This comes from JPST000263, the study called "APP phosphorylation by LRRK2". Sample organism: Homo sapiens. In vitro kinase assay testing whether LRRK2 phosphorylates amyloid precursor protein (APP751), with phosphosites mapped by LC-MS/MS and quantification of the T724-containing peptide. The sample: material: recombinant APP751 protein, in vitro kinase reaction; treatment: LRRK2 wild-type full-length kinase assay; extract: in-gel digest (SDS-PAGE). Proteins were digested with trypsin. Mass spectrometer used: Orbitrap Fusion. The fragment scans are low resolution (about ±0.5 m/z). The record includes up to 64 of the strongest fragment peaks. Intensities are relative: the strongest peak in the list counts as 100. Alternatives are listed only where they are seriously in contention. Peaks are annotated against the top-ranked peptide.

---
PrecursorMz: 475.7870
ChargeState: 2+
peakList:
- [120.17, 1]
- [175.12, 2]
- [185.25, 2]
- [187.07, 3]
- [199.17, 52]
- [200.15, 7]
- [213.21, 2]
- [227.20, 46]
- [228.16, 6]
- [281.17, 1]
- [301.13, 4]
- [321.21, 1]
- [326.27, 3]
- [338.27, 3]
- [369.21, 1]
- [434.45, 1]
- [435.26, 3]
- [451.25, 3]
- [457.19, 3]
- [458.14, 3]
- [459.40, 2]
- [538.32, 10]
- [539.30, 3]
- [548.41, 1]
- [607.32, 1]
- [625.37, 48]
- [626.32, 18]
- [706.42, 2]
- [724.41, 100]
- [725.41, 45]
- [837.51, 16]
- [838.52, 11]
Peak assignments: 175.12 y1, 338.27 y2, 451.25 y3, 538.32 y4, 625.37 y5, 724.41 y6, 837.51 y7, 227.20 b2, 326.27 b3, 321.21 y2-NH3, 607.32 y5-H2O, 706.42 y6-H2O, 199.17 a2, 539.30 y4 isotope, 626.32 y5 isotope, 725.41 y6 isotope, 838.52 y7 isotope
Peptide call: ILVSSLYR
Probability: 99%
Also possible: nothing close
Modifications: none
Theoretical neutral mass: 949.5597 Da
Error: -0.2 ppm
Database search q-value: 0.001
Taxon: Homo sapiens
Precursor neutral mass: 949.559 Da